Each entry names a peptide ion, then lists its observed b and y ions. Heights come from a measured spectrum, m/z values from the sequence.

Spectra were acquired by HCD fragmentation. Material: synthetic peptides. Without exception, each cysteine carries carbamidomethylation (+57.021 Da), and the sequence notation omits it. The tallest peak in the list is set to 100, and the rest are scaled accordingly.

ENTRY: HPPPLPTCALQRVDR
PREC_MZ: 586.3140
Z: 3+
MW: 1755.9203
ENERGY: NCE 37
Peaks
175.119 | 36 <y(1)>,
195.111 | 8 <y(3)(2+)>,
235.119 | 70 <b(2)>,
290.146 | 2 <y(2)>,
509.267 | 2 <y(8)(2+)>,
608.317 | 68 <y(10)(2+)>,
664.859 | 15 <y(11)(2+)>,
713.385 | 100 <y(12)(2+)>,
761.912 | 56 <y(13)(2+)>,
791.912 | 1 <b(14)(2+)>,
810.438 | 13 <y(14)(2+)>,
1215.626 | 2 <y(10)>

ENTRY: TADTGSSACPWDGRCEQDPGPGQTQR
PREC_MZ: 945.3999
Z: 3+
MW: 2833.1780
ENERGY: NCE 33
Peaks
173.092 | 18 <b(2)>,
175.119 | 4 <y(1)>,
288.119 | 18 <b(3)>,
303.178 | 1 <y(2)>,
343.683 | 3 <y(6)(2+)>,
372.193 | 1 <y(7)(2+)>,
389.167 | 5 <b(4)>,
404.225 | 2 <y(3)>,
420.720 | 7 <y(8)(2+)>,
446.188 | 3 <b(5)>,
478.233 | 1 <y(9)(2+)>,
532.284 | 1 <y(4)>,
533.220 | 1 <b(6)>,
589.305 | 1 <y(5)>,
620.252 | 1 <b(7)>,
686.358 | 4 <y(6)>,
691.289 | 2 <b(8)>,
743.379 | 3 <y(7)>,
764.850 | 1 <y(13)(2+)>,
793.360 | 20 <y(14)(2+)>,
840.432 | 100 <y(8)>,
850.874 | 4 <y(15)(2+)>,
943.914 | 1 <y(16)(2+)>,
955.459 | 2 <y(9)>,
992.440 | 26 <y(17)(2+)>,
1072.455 | 10 <y(18)(2+)>,
1083.518 | 1 <y(10)>,
1107.974 | 6 <y(19)(2+)>,
1151.490 | 7 <y(20)(2+)>,
1195.006 | 5 <y(21)(2+)>,
1212.560 | 1 <y(11)>,
1215.987 | 1 <b(23)(2+)>,
1223.517 | 9 <y(22)(2+)>,
1274.040 | 4 <y(23)(2+)>,
1306.500 | 1 <b(13)>,
1331.554 | 5 <y(24)(2+)>,
1367.072 | 1 <y(25)(2+)>,
1372.591 | 1 <y(12)>,
1585.714 | 1 <y(14)>

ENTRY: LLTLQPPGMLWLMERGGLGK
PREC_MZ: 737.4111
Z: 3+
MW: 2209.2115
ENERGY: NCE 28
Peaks
147.113 | 1 <y(1)>,
204.134 | 1 <y(2)>,
227.175 | 10 <b(2)>,
294.185 | 1 <y(6)(2+)>,
328.223 | 9 <b(3)>,
431.261 | 1 <y(5)>,
441.307 | 2 <b(4)>,
569.366 | 3 <b(5)>,
573.808 | 1 <y(10)(2+)>,
587.362 | 1 <y(6)>,
630.350 | 1 <y(11)(2+)>,
716.405 | 1 <y(7)>,
724.381 | 1 <y(13)(2+)>,
772.907 | 7 <y(14)(2+)>,
821.434 | 100 <y(15)(2+)>,
847.445 | 2 <y(8)>,
885.463 | 6 <y(16)(2+)>,
942.005 | 3 <y(17)(2+)>,
960.530 | 1 <y(9)>,
992.529 | 10 <y(18)(2+)>,
1049.071 | 1 <y(19)(2+)>,
1146.609 | 2 <y(10)>,
1259.693 | 1 <y(11)>,
1544.808 | 1 <y(14)>,
1641.860 | 1 <y(15)>

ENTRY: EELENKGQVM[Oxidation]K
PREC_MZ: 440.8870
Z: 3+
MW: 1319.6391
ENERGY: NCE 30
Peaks
147.113 | 33 <y(1)>,
259.092 | 17 <b(2)>,
294.148 | 31 <y(2)>,
353.699 | 14 <y(6)(2+)>,
393.217 | 21 <y(3)>,
410.721 | 100 <y(7)(2+)>,
475.242 | 90 <y(8)(2+)>,
521.275 | 10 <y(4)>,
531.784 | 85 <y(9)(2+)>,
578.297 | 53 <y(5)>,
596.306 | 11 <y(10)(2+)>,
706.392 | 9 <y(6)>,
820.435 | 10 <y(7)>

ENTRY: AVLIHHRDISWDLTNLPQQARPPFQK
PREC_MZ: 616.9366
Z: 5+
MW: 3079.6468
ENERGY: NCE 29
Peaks
147.113 | 3 <y(1)>,
171.113 | 4 <b(2)>,
275.171 | 1 <y(2)>,
284.197 | 5 <b(3)>,
386.727 | 1 <y(6)(2+)>,
397.281 | 1 <b(4)>,
399.556 | 12 <y(10)(3+)>,
422.240 | 1 <y(3)>,
422.245 | 1 <y(7)(2+)>,
437.251 | 2 <y(11)(3+)>,
471.767 | 1 <b(8)(2+)>,
481.921 | 4 <b(12)(3+)>,
486.275 | 3 <y(8)(2+)>,
519.293 | 1 <y(4)>,
519.616 | 1 <b(13)(3+)>,
528.309 | 2 <b(9)(2+)>,
534.340 | 2 <b(5)>,
550.304 | 6 <y(9)(2+)>,
553.298 | 3 <b(14)(3+)>,
571.825 | 2 <b(10)(2+)>,
591.313 | 1 <b(15)(3+)>,
598.830 | 100 <y(10)(2+)>,
616.345 | 8 <y(5)>,
629.008 | 1 <b(16)(3+)>,
655.372 | 8 <y(11)(2+)>,
664.865 | 2 <b(11)(2+)>,
671.399 | 1 <b(6)>,
712.394 | 13 <y(12)(2+)>,
722.378 | 50 <b(12)(2+)>,
762.918 | 5 <y(13)(2+)>,
770.410 | 1 <b(20)(3+)>,
772.446 | 2 <y(6)>,
778.920 | 14 <b(13)(2+)>,
829.444 | 4 <b(14)(2+)>,
843.484 | 3 <y(7)>,
886.466 | 18 <b(15)(2+)>,
943.008 | 1 <b(16)(2+)>,
971.542 | 5 <y(8)>,
1055.611 | 1 <b(9)>,
1099.601 | 1 <y(9)>,
1196.653 | 3 <y(10)>,
1443.749 | 1 <b(12)>

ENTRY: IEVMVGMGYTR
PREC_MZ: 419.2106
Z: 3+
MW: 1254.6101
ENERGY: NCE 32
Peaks
175.119 | 21 <y(1)>,
243.134 | 49 <b(2)>,
276.167 | 7 <y(2)>,
342.202 | 47 <b(3)>,
439.230 | 15 <y(3)>,
473.243 | 11 <b(4)>,
496.251 | 100 <y(4)>,
627.292 | 13 <y(5)>,
629.333 | 5 <b(6)>,
684.313 | 22 <y(6)>,
783.382 | 6 <y(7)>